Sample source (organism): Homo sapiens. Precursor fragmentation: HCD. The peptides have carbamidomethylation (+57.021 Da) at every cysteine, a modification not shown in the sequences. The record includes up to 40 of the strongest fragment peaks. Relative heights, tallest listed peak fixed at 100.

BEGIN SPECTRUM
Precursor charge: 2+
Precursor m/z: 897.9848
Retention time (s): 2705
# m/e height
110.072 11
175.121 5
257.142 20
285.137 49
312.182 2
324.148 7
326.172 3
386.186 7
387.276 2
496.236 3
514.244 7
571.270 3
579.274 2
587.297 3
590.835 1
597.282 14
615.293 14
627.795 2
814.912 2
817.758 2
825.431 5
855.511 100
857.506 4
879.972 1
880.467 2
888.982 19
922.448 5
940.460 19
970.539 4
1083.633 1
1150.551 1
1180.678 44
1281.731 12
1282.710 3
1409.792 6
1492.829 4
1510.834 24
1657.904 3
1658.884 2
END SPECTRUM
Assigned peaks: [(110.072, "H immonium"), (175.121, "y1"), (257.142, "a2"), (285.137, "b2"), (326.172, "int. PLD"), (386.186, "b3"), (387.276, "y3"), (496.236, "b4-H2O"), (514.244, "b4"), (587.297, "a5"), (597.282, "b5-H2O"), (615.293, "b5"), (825.431, "b7"), (855.511, "y8"), (888.982, "parent-H2O^2"), (922.448, "b8-H2O"), (940.460, "b8"), (970.539, "y9"), (1083.633, "y10"), (1180.678, "y11"), (1281.731, "y12"), (1409.792, "y13"), (1492.829, "y14-H2O"), (1510.834, "y14"), (1657.904, "y15")]
Leading candidate: HFTQTPLDPGSQVLVR [almost certain]
Calculated mass: 1793.9424 Da
Error: +7.0 ppm
Explained intensity: 92%
Organism: Homo sapiens
Neutral mass: 1793.955 Da
Order not fixed by the main ion series: P9-V13, L14-V15